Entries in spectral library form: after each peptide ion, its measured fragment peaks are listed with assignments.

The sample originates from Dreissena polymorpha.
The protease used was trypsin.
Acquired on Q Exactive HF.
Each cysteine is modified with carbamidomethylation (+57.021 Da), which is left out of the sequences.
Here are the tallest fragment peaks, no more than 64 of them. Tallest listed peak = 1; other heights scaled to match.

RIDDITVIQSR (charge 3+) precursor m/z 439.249
101.071(0.03) (immonium Q),
112.087(0.03) (immonium R-NH3),
120.081(0.34),
127.050(0.02),
129.103(0.13),
131.118(0.03),
143.118(0.22),
157.134(0.09),
158.092(0.09) (y1-NH3),
171.113(0.25),
173.129(0.15) (internal TV-CO),
175.119(0.27) (y1),
185.165(0.08),
201.124(0.07) (internal TV),
232.140(0.13),
235.107(0.03),
240.135(0.05),
242.149(0.18) (internal IQ),
245.125(0.02) (y2-NH3),
262.150(0.12) (y2),
263.103(0.07),
322.185(0.02),
348.687(0.08) (b6-H2O^2),
355.170(0.06),
356.158(0.02),
357.690(0.03) (b6^2),
361.184(0.06),
372.198(0.03) (y3-H2O),
373.182(0.07) (y3-NH3),
374.190(0.02),
384.225(0.03),
385.218(0.12) (b3),
390.209(0.39) (y3),
393.224(0.03),
428.261(0.02),
483.219(0.07) (b4-NH3),
500.246(1.00) (b4),
500.330(0.03),
503.293(0.70) (y4),
508.251(0.18),
514.748(0.06),
521.279(0.11),
522.285(0.16),
600.771(0.07),
601.265(0.03),
602.362(0.39) (y5),
613.331(0.29) (b5),
635.364(0.11),
636.352(0.10),
670.356(0.07),
686.387(0.06) (y6-NH3),
696.366(0.34) (b6-H2O),
703.409(0.21) (y6),
705.406(0.08),
706.405(0.34),
714.380(0.15) (b6),
765.392(0.03),
766.392(0.07),
769.427(0.02),
777.445(0.22),
785.453(0.06) (a7),
813.446(0.08) (b7),
880.408(0.02),
881.419(0.06)
How sure: 0.99

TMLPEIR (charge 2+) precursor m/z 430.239
61.397(0.03),
70.066(0.24) (immonium P),
72.081(0.15),
74.061(0.12) (a1),
84.045(0.06) (immonium E-H2O),
84.081(0.18),
86.097(0.94) (immonium L/I),
91.058(0.21),
98.984(0.41),
101.071(0.11),
110.071(0.12),
112.087(0.05) (immonium R-NH3),
120.081(0.25),
129.102(0.04),
130.065(0.13),
136.075(0.06),
147.112(0.04),
157.097(0.77),
159.092(0.05),
167.055(0.05),
169.133(0.05),
173.129(0.11),
175.118(0.36) (y1),
187.144(0.04),
201.123(0.06),
205.101(1.00) (a2),
208.953(0.18),
217.136(0.04),
227.103(0.12) (internal PE),
233.095(0.59) (b2),
257.653(0.16) (y4^2),
277.128(0.04),
288.202(0.46) (y2),
344.977(0.07),
359.029(0.17),
360.028(0.39),
361.027(0.04),
409.219(0.06),
497.272(0.06) (y4-NH3),
514.297(0.98) (y4),
609.374(0.05) (y5-H2O),
627.384(0.39) (y5)
How sure: 0.90

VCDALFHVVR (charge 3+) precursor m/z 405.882
84.081(0.13),
86.097(0.84) (immonium L/I),
104.053(0.04),
110.072(0.32) (immonium H),
116.017(0.04),
117.103(0.34),
120.081(0.51) (immonium F),
127.087(0.04),
129.102(0.23),
130.087(0.06),
133.043(0.34) (immonium C(cam)),
136.075(0.12),
143.117(0.19),
147.112(0.07),
149.023(0.05),
155.118(0.46),
158.092(0.05) (y1-NH3),
159.076(0.13) (internal DA-CO),
159.090(0.04),
171.149(0.18) (internal VV-CO),
175.103(0.04),
175.119(0.56) (y1),
185.055(0.16),
185.164(0.06),
187.071(0.22) (internal DA),
199.143(0.13) (internal VV),
203.121(0.35),
213.158(0.04),
230.059(0.16),
237.134(0.04) (internal HV),
243.080(0.06),
248.069(0.05) (internal CD-CO),
255.661(0.37) (y4^2),
274.188(0.24) (y2),
276.064(0.52) (internal CD),
285.133(0.12) (internal FH),
290.152(0.06),
300.155(0.12) (internal DAL),
302.149(0.06),
312.227(0.04),
329.196(0.24) (y5^2),
335.176(0.04),
347.102(0.65) (internal CDA),
357.194(0.04),
357.248(0.04),
373.257(0.41) (y3),
384.201(0.05) (internal FHV),
385.735(0.07) (y6^2),
402.244(0.12),
421.254(0.07) (y7^2),
460.185(0.04) (internal CDAL),
478.771(0.05) (y8^2),
482.237(0.05),
493.288(0.06) (y4-NH3),
501.314(0.06),
510.314(0.74) (y4),
550.270(0.05) (y9-NH3^2),
558.782(0.07) (y9^2),
579.298(0.31),
614.402(0.21),
657.383(1.00) (y5),
770.469(0.33) (y6),
841.505(0.32) (y7),
956.529(0.12) (y8)
How sure: 0.99

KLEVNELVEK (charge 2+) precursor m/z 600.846
84.045(0.13) (immonium E-H2O),
84.081(0.81) (immonium K-NH3),
86.097(0.60) (immonium L/I),
93.045(0.03),
101.071(0.05),
101.108(0.09) (a1),
102.055(0.13) (immonium E),
110.072(0.81),
120.081(0.17),
127.087(0.11),
129.102(1.00) (y1-H2O),
130.066(0.04),
130.087(0.16) (y1-NH3),
136.076(0.18),
143.117(0.15),
147.113(0.21) (y1),
158.093(0.03),
159.091(0.03),
166.062(0.03),
167.093(0.10),
171.113(0.10),
173.128(0.03),
175.119(0.18),
183.114(0.04),
195.088(0.12),
197.165(0.04),
201.124(0.20),
209.140(0.04),
211.117(0.03),
215.139(0.05),
229.119(0.04),
239.114(0.32),
240.135(0.10),
242.187(0.04) (b2),
244.093(0.03),
258.098(0.03),
258.145(0.25) (y2-H2O),
272.175(0.05),
275.126(0.13),
276.156(0.14) (y2),
284.172(0.03),
288.203(0.08),
338.183(0.05),
357.177(0.11) (internal NEL),
375.225(0.12) (y3),
432.256(0.09),
456.247(0.03) (internal LEVN),
488.309(0.08) (y4),
585.287(0.05),
592.337(0.03) (precursor-NH3^2),
656.342(0.09),
696.355(0.04) (b6-NH3),
713.383(0.04) (b6),
731.395(0.09) (y6),
771.368(0.05),
826.466(0.09) (b7),
830.459(0.11) (y7),
900.475(0.04),
918.437(0.12),
925.510(0.03),
942.462(0.04),
959.498(0.24) (y8),
1047.534(0.03),
1072.581(0.14) (y9)
How sure: 0.99